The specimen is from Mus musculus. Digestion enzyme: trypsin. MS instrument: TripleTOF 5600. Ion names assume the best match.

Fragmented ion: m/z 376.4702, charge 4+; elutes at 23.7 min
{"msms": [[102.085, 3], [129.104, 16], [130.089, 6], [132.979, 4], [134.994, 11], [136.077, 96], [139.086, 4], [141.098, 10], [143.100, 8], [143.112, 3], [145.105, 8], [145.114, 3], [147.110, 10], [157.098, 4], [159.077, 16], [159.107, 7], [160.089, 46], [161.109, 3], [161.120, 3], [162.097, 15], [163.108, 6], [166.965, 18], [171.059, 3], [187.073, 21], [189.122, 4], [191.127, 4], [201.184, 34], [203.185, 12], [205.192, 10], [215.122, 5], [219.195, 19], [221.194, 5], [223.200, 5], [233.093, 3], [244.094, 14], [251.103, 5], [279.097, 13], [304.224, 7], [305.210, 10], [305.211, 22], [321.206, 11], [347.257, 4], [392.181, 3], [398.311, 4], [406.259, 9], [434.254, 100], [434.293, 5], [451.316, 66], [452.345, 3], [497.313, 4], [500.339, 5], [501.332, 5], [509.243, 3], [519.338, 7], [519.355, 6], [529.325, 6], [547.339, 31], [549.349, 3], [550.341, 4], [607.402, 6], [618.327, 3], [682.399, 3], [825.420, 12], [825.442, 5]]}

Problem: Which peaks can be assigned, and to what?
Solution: Imm-Y 136.077; internal-YD-CO 251.103; internal-YD 279.097; tag ion 305.211; internal-LYD 392.181; a1 406.259; b1 434.254; y1-NH3 434.293; y1 451.316; a2 519.338; b2-H2O 529.325; b2 547.339; y3 607.402; a3 682.399; b4 825.420

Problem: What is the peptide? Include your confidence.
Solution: [iTRAQ8plex]-ELYDAGVK[iTRAQ8plex] 0.99